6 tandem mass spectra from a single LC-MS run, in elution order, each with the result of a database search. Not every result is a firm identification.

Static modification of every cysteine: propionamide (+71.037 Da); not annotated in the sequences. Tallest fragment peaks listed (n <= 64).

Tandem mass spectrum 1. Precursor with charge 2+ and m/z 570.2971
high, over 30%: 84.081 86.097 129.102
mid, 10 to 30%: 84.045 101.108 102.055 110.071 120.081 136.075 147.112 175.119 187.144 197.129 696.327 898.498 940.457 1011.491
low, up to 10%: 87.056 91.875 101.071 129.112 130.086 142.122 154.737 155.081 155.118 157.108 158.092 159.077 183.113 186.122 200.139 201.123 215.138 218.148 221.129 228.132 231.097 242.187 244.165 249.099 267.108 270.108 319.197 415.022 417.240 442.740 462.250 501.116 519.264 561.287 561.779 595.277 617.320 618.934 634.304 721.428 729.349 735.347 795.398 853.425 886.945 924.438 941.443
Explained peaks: immonium L/I at 86.097, immonium K-NH3 at 84.081, y1 at 175.119, immonium Y at 136.075, y8 at 1011.491, y7 at 940.457, a1 at 101.108, b2-NH3 at 183.113, y3 at 462.250, b2 at 200.139, y1-NH3 at 158.092, immonium R at 129.112, y6 at 853.425, prec-H2O(2+) at 561.287, y1-H2O at 157.108, prec-NH3(2+) at 561.779
Top candidate: KASYLDCIR
Probability: 99%
Matched intensity: 43%; Measured neutral mass: 1138.580 Da; Residues the ladder does not order: Y4-D6, C7-I8

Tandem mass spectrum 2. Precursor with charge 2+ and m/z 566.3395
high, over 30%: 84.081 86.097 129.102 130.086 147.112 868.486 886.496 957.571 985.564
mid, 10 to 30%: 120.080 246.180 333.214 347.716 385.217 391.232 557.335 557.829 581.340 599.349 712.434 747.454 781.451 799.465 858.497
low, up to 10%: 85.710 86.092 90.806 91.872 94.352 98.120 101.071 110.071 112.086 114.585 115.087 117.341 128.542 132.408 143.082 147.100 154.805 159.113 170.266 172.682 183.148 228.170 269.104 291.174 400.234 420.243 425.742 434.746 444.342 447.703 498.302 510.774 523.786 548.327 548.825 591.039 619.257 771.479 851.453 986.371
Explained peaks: y1 at 147.112, y1-H2O at 129.102, immonium L/I at 86.097, y1-NH3 at 130.086, b8 at 886.496, immonium K-NH3 at 84.081, b8-H2O at 868.486, a9 at 957.571, b9 at 985.564, b5 at 599.349, b3 at 385.217, y2 at 246.180, b7-H2O at 781.451, b6 at 712.434, prec-NH3(2+) at 557.829, b7-H2O(2+) at 391.232, b7 at 799.465, b6-H2O(2+) at 347.716, b5-H2O at 581.340, a8 at 858.497, y3 at 333.214, prec-H2O(2+) at 557.335, y7 at 747.454, b4 at 498.302, y4 at 420.243, b8-H2O(2+) at 434.746, b7(2+) at 400.234, y2-H2O at 228.170, b5-H2O(2+) at 291.174, immonium R-NH3 at 112.086
Top candidate: RIDITLSSVK
Probability: 99%
Matched intensity: 86%; Measured neutral mass: 1130.664 Da; Residues the ladder does not order: R1-D3

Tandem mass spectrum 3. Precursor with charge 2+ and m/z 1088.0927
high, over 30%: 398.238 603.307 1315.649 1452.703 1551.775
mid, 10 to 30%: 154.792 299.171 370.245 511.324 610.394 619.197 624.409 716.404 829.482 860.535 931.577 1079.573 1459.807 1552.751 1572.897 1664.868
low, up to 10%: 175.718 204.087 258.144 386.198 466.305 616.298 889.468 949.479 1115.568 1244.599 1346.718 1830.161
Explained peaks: y13 at 1452.703, y12 at 1315.649, y14 at 1551.775, y5 at 603.307, b5 at 398.238, b9 at 860.535, b4 at 299.171, y15 at 1664.868, b6 at 511.324, b16 at 1572.897, b7 at 624.409, a5 at 370.245, prec-NH3(2+) at 1079.573, y7 at 829.482, b10 at 931.577, y6 at 716.404, b15 at 1459.807, y16(2+) at 889.468, b14 at 1346.718, y11 at 1244.599, y3-H2O at 386.198, y10 at 1115.568, y2-NH3 at 258.144
Top candidate: GLGAVILVHAENGDLIAQEQK
Probability: 99%
Matched intensity: 85%; Measured neutral mass: 2174.171 Da; Residues the ladder does not order: G1-A4, N12-D14, A17-K21

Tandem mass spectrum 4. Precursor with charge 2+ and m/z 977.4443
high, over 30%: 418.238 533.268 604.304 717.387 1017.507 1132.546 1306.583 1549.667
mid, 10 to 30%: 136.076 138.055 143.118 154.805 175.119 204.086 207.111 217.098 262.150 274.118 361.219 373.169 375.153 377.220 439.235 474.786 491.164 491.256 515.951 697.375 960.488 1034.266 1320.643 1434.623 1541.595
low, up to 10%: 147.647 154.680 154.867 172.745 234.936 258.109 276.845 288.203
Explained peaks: y12 at 1306.583, y10 at 1017.507, y4 at 418.238, y11 at 1132.546, y6 at 604.304, y5 at 533.268, y14 at 1549.667, y7 at 717.387, y1 at 175.119, y9 at 960.488, b3-H2O at 274.118, b2-H2O at 217.098, internal SGLD at 373.169, y3 at 361.219, a2 at 207.111
Top candidate: FSGLDQCDGGWLADGSVR
Probability: 99%
Matched intensity: 68%; Measured neutral mass: 1952.874 Da; Residues the ladder does not order: F1-L4, D5-Q6, G10-W11, S16-V17

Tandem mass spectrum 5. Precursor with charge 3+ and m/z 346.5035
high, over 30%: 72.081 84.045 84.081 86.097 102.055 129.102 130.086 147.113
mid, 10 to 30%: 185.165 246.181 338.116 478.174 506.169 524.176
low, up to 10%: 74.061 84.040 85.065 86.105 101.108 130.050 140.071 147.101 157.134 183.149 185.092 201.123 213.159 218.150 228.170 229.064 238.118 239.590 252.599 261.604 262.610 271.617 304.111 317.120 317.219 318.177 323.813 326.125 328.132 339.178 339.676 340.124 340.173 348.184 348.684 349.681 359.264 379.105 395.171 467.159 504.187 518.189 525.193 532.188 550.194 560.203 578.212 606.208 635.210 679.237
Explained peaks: immonium L/I at 86.097, y1 at 147.113, immonium V at 72.081, immonium E at 102.055, immonium E-H2O at 84.045, immonium K-NH3 at 84.081, y1-H2O at 129.102, y1-NH3 at 130.086, y3 at 359.264, b5 at 679.237, immonium K at 101.108, y1(2+) at 74.061
Top candidate: TEM(ox)DWVLK
Probability: 45%
Competing matches: TEM(ox)DWLVK, probability 10%; none of these, probability 45%
Measured neutral mass: 1036.489 Da

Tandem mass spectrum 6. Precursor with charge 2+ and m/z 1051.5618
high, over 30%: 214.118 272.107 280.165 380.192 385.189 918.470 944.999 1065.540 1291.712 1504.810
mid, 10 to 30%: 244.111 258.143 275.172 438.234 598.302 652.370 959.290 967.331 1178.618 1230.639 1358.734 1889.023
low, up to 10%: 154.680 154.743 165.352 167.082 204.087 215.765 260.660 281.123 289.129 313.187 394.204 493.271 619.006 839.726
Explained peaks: y16(2+) at 944.999, y13 at 1504.810, internal PC at 272.107, y10 at 1291.712, b2 at 214.118, y7 at 918.470, internal PCI at 385.189, y8 at 1065.540, internal PC-CO at 244.111, y9 at 1178.618, y3 at 438.234, y16 at 1889.023, y2-NH3 at 258.143, b5 at 598.302, y2 at 275.172, y5 at 652.370
Top candidate: VNPCIGGVILFHETLYQK
Probability: 99%
Matched intensity: 71%; Measured neutral mass: 2101.109 Da; Residues the ladder does not order: V1-N2, P3-I5, G6-V8, H12-E13, T14-L15, Q17-K18

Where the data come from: Source species: Homo sapiens. Digestion enzyme: trypsin. Instrument = Q Exactive HF; fragmentation = HCD.